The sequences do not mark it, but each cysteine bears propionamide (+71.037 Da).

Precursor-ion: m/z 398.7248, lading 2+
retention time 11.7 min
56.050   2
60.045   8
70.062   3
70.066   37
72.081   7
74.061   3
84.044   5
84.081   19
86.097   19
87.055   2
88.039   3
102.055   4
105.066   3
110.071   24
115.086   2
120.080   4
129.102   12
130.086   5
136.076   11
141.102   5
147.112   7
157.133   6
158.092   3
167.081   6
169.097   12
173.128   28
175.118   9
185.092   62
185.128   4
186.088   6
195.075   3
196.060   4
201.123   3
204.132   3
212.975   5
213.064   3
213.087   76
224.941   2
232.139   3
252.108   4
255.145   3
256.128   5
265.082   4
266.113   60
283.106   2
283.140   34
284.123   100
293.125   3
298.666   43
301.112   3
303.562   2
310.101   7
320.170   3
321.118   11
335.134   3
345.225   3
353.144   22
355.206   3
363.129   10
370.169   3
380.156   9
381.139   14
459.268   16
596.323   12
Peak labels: 175.118 (y1 +R), 232.139 (y2 +G), 345.225 (y3 +L), 459.268 (y4 +N), 596.323 (y5 +H), 298.666 (y5^2), 355.206 (y6^2 +L), 201.123 (b2 +SL), 158.092 (y1-NH3), 320.170 (b3-H2O), 60.045 (a1), 173.128 (a2), 86.097 (imm(L/I)), 87.055 (imm(N)), 110.071 (imm(H))
Best match: SLHNLGR
Conf.: high, 99%
Not ruled out: none found
PTMs: none
Chemical formula: C33H57N13O10
Precursor error: -0.1 ppm
Matched intensity: 22%
Bond coverage: 6 of 6

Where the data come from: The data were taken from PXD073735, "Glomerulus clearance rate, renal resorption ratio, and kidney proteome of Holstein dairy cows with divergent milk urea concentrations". organism=Bos taurus. Enzyme used for proteolysis: trypsin. MS instrument: Q Exactive HF.